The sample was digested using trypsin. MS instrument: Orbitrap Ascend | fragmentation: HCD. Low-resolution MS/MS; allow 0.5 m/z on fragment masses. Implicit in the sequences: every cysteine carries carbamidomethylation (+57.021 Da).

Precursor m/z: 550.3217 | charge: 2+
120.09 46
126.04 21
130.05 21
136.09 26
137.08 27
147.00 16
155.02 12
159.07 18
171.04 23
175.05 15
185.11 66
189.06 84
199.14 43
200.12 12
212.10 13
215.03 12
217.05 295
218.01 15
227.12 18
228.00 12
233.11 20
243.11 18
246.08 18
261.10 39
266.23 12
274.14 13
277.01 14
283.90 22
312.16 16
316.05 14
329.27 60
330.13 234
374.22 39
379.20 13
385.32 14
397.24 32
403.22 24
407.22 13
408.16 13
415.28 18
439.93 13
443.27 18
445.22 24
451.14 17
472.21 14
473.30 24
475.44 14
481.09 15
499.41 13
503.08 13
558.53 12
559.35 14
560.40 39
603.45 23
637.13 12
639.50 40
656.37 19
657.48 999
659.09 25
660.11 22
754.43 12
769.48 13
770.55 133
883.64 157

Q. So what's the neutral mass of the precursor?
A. From (m/z − 1.00728) × 2 we get 1098.629 Da.

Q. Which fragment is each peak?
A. Y immonium 136.09, y1 185.11, a2 189.06, b2-H2O 199.14, b2 217.05, y5++ 329.27, b3 330.13, y3 397.24, y4 560.40, y5 657.48, y6 770.55, y7 883.64

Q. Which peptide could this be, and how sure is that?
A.
1. SELIPYLVR(+10.01) [almost certain]

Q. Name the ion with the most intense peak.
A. m/z: 657.48 | Ion: y5 | Description: the last 5 residues (PYLVR), charge 1+

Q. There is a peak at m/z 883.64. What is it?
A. The identity of the m/z 883.64 peak is y7: the last 7 residues (LIPYLVR), charge 1+.

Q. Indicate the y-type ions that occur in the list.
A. y1, y3, y4, y5, y6 and y7.